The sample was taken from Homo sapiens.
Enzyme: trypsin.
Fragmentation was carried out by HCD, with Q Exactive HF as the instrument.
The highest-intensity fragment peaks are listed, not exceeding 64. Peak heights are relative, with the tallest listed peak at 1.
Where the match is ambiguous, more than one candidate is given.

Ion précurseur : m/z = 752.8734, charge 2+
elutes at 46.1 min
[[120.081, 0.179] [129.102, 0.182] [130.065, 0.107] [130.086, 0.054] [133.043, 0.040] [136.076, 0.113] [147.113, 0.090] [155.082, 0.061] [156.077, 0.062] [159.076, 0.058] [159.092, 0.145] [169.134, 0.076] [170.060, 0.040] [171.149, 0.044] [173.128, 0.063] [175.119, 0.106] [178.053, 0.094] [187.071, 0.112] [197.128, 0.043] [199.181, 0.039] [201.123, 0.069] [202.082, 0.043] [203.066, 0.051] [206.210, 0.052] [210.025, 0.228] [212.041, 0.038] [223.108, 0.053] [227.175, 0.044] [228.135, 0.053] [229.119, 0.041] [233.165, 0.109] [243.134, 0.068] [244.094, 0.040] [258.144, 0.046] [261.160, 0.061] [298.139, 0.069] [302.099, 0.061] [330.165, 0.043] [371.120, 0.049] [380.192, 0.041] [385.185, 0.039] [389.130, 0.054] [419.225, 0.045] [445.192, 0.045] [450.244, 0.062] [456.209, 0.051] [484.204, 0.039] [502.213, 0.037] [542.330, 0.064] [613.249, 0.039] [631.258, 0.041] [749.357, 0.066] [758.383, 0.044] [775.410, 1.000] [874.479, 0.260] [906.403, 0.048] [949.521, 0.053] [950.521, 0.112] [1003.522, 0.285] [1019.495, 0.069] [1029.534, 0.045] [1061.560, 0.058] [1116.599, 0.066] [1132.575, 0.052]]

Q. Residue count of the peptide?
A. It contains 13 residues.

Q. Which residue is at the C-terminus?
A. Arginine, i.e. R.

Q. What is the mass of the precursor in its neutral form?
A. 1503.732 Da, obtained as 2 × (m/z − 1.00728).

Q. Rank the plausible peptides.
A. GEDSLEVPVEQFR 99%

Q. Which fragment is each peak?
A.
m/z 775.41: y6+
m/z 1003.52: y8+
m/z 874.48: y7+
m/z 120.08: Imm-F
m/z 187.07: b2+
m/z 175.12: y1+
m/z 169.13: internal VP-CO
m/z 201.12: internal SL
m/z 243.13: internal LE
m/z 1116.60: y9+
m/z 173.13: internal SL-CO
m/z 450.24: y3+
m/z 302.10: b3+
m/z 159.08: a2+
m/z 389.13: b4+
m/z 203.07: internal DS
m/z 371.12: b4-H2O+
m/z 445.19: internal EDSL
m/z 758.38: y6-NH3+
m/z 197.13: internal VP
m/z 330.17: internal SLE
m/z 631.26: b6+
m/z 229.12: internal EV
m/z 484.20: b5-H2O+
m/z 613.25: b6-H2O+
m/z 502.21: b5+

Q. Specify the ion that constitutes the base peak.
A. m/z 775.410 represents y6+, namely the last 6 residues (PVEQFR), charge 1+.

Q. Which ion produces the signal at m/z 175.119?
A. For m/z 175.119, the assignment is y1+: the last residue (R), charge 1+.

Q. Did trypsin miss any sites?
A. None present.